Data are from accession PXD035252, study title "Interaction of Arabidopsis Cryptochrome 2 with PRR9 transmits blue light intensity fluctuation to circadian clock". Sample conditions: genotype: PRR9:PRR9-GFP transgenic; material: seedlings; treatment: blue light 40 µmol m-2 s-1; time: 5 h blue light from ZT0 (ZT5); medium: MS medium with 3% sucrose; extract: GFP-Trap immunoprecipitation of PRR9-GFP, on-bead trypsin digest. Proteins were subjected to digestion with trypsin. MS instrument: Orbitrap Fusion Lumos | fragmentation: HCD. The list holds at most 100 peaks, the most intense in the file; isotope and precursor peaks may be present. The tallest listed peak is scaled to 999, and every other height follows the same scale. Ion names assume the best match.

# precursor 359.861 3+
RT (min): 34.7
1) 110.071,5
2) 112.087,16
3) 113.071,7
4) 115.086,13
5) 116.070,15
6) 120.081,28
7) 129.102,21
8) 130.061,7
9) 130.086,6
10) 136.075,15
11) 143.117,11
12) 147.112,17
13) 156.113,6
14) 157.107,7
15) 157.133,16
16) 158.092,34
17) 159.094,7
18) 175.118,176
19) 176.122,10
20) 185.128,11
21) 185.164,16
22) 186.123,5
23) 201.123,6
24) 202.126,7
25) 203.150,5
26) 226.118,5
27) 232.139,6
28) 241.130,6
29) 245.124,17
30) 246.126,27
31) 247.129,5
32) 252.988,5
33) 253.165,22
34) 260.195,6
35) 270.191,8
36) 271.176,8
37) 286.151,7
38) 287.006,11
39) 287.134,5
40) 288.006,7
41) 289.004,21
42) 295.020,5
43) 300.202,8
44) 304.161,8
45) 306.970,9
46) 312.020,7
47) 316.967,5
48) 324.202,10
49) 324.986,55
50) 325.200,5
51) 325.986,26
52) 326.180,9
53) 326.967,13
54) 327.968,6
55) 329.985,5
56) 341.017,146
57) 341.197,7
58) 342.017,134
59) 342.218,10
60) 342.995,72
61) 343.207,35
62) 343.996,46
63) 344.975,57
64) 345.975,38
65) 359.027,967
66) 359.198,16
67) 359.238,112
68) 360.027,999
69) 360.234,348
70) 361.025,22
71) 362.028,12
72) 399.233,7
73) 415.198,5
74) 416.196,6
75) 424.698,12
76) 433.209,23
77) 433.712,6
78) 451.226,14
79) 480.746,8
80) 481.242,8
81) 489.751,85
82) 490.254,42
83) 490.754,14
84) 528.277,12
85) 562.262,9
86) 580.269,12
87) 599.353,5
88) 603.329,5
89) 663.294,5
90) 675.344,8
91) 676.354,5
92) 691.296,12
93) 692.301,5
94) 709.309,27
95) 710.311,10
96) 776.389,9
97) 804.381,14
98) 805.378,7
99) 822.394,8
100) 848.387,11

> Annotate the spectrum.
112.09 R-NH3 immonium, 120.08 F immonium, 157.11 y1-H2O, 158.09 y1-NH3, 159.09 y1-NH3 isotope, 175.12 y1, 176.12 y1 isotope, 185.16 a2, 226.12 y3^2, 286.15 y2-H2O, 287.13 y2-NH3, 304.16 y2, 399.23 int LRE, 424.70 y6-NH3^2, 433.21 y6^2, 433.71 y6^2 isotope, 451.23 y3, 480.75 y7-H2O^2, 481.24 y7-NH3^2, 489.75 y7^2, 490.25 y7^2 isotope, 490.75 y7^2 2nd isotope, 528.28 int LREE, 562.26 y4-H2O, 580.27 y4, 691.30 y5-H2O, 692.30 y5-H2O isotope, 709.31 y5, 710.31 y5 isotope, 848.39 y6-NH3

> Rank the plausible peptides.
VLREEFER (prob. 0.99)

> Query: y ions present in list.
y1, y2, y3, y4, y5, y6 and y7.